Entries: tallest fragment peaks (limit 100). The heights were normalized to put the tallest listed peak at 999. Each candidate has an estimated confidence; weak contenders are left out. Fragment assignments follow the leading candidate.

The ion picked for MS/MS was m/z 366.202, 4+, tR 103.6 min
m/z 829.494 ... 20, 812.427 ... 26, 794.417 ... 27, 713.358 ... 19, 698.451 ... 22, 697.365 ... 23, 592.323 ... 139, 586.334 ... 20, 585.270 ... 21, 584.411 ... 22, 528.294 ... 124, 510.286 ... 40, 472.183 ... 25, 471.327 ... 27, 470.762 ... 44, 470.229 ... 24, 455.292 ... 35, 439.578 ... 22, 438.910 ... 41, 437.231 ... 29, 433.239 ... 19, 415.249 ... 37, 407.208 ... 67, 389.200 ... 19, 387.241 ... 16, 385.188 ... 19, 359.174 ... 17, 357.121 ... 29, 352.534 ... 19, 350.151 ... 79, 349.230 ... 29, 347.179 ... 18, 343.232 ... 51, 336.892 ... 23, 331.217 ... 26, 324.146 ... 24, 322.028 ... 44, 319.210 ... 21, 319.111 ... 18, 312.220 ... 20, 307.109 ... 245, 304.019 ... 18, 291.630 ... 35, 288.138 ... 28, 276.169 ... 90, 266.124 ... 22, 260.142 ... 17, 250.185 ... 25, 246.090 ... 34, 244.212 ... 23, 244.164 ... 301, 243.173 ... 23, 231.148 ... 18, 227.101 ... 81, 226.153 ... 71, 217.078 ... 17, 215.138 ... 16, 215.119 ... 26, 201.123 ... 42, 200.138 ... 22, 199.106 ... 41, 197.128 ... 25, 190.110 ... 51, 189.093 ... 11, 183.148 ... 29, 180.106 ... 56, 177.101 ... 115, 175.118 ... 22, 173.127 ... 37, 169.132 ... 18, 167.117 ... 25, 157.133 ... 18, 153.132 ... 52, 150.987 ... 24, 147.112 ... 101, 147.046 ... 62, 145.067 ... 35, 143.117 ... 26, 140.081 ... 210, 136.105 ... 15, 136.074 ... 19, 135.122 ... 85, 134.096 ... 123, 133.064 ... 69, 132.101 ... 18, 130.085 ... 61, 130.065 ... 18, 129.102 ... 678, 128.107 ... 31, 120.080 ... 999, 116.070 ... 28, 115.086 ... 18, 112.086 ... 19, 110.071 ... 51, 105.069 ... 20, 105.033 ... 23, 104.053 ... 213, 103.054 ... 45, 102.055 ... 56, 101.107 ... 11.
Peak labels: y1 (147.112), y2 (244.164), y3 (343.232), y4 (471.327), y5 (584.411), y6 (698.451), y7 (829.494), y7^2+ (415.249), y9^2+ (528.294), y9^3+ (352.534), y11^3+ (438.910), b2 (276.169), b3 (407.208), y1-18 (129.102), y1-17 (130.085), y2-18 (226.153), y8-18^2+ (470.762), b3-18 (389.200), int(MNI) (359.174), int(NIKV) (455.292), int(PEMN) (472.183), int(PEMNI) (585.270), int(PEMNIK) (713.358), imm(K) (101.107), imm(E) (102.055), imm(M) (104.053), imm(F) (120.080)
Call: FKMPEMNIKVPK (99%)
Chemical formula: C67H112N16O16S2
Monoisotopic mass: 1460.7884 Da
Cleavages seen: 10 of 11
Measured neutral mass: 1460.779 Da

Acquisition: In terms of species, the sample is from Homo sapiens. Q-Exactive Plus LC-MS/MS proteomics of cell lysate; S1-S4 are fractions or sample sets, with 'Neg' and 'Pos' probably denoting set labels. The peptides come from proteins digested with trypsin. The data were collected using HCD fragmentation.